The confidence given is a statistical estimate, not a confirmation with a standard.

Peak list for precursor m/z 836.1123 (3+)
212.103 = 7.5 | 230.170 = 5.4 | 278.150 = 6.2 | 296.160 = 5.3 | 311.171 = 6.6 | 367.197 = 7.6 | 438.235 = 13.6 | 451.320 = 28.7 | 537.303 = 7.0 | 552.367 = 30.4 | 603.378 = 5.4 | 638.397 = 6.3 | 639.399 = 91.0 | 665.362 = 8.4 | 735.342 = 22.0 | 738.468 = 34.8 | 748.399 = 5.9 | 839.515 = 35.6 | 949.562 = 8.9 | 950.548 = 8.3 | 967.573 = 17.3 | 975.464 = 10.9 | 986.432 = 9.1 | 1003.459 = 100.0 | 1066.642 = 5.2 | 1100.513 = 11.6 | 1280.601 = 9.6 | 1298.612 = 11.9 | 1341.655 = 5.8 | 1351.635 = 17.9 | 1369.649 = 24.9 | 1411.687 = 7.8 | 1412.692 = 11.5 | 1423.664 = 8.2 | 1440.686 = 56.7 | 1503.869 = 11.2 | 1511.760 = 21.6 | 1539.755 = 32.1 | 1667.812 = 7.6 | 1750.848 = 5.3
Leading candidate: TGQEYRPGNPPTAAVQTVSTK[TMTpro]
Assignment confidence: 99%
Mods: a TMTpro tag on K21
Chemical formula: C102[13C]7H177N29[15N]2O36
Theoretical neutral mass: 2505.3148 Da
Precursor error: +0.1 ppm
Bond coverage: 12 of 20
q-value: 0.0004
Precursor neutral mass: 2505.315 Da
Stretches of unproven order: T1-R6, P7-N9, P11-T12
Annotated peaks:
451.320 → y_1
552.367 → y_2
639.399 → y_3
738.468 → y_4
839.515 → y_5
967.573 → y_6
1066.642 → y_7
1503.869 → y_12
735.342 → b_6
1003.459 → b_9
1100.513 → b_10
1298.612 → b_12
1369.649 → b_13
1440.686 → b_14
1539.755 → b_15
1667.812 → b_16
949.562 → y_6-18
950.548 → y_6-17
986.432 → b_9-17
1280.601 → b_12-18
1351.635 → b_13-18
1423.664 → b_14-17
1750.848 → b_17-18
975.464 → a_9
1341.655 → a_13
1412.692 → a_14
1511.760 → a_15
212.103 → int. NP
278.150 → int. PPT-18
296.160 → int. PPT
367.197 → int. PPTA
438.235 → int. PPTAA
537.303 → int. PPTAAV

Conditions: Sample: Rattus norvegicus. The sample: material: hippocampus; time: young adult (8 weeks old at start); tmt mix: ethanol gavage and water gavage rats; fraction: 17. Protease for the digest: trypsin. What were the spectra measured on? Q Exactive HF.